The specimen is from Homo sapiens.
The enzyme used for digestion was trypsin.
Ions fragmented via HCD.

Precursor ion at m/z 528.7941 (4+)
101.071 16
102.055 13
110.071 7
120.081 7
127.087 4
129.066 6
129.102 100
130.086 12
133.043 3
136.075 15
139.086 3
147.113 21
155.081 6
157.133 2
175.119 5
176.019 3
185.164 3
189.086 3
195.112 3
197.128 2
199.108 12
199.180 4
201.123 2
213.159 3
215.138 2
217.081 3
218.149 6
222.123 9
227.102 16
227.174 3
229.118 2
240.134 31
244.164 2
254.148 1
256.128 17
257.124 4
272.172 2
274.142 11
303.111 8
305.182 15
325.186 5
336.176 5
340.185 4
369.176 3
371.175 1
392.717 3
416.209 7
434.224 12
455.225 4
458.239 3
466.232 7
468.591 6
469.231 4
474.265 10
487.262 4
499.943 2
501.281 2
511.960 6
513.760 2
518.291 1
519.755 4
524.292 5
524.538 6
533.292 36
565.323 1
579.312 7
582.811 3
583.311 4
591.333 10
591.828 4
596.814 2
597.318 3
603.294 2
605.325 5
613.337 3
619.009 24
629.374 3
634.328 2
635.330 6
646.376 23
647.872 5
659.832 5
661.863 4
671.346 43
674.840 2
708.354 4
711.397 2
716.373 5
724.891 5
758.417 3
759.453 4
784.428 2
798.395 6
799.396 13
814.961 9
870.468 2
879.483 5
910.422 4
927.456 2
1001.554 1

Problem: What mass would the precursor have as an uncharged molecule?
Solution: A neutral mass of 2111.147 Da follows from (m/z − 1.00728) × 4.

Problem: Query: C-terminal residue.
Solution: That is lysine (K).

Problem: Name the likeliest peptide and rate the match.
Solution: EKPELEEKKNQLIVESAK
ID confidence: very strong, 99%

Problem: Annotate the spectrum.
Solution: 101.071: imm Q | 102.055: a1 | 129.102: y1-H2O | 130.086: y1-NH3 | 147.113: y1 | 201.123: y2-NH3 | 218.149: y2 | 240.134: b2-H2O | 305.182: y3 | 340.185: int(PEL) | 416.209: y4-H2O | 434.224: y4 | 466.232: b4-H2O | 469.231: int(PELE) | 501.281: y9^2 | 524.292: p-H2O^4 | 524.538: p-NH3^4 | 533.292: y5 | 565.323: y10^2 | 579.312: b5-H2O | 597.318: b5 | 619.009: y16^3 | 629.374: y11^2 | 646.376: y6 | 708.354: b6-H2O | 724.891: b12-H2O^2 | 758.417: y13^2 | 759.453: y7 | 814.961: y14^2 | 870.468: y15-H2O^2 | 879.483: y15^2 | 1001.554: y9

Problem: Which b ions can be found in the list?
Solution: b5.

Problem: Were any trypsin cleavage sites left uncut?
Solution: Missed sites: 2, after K8 and K9.

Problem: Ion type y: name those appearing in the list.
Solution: y1, y2, y3, y4, y5, y6, y7, y9, y10, y11, y13, y14, y15 and y16.

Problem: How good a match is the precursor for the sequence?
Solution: Error in ppm: 0.0 (calculated m/z 528.7941).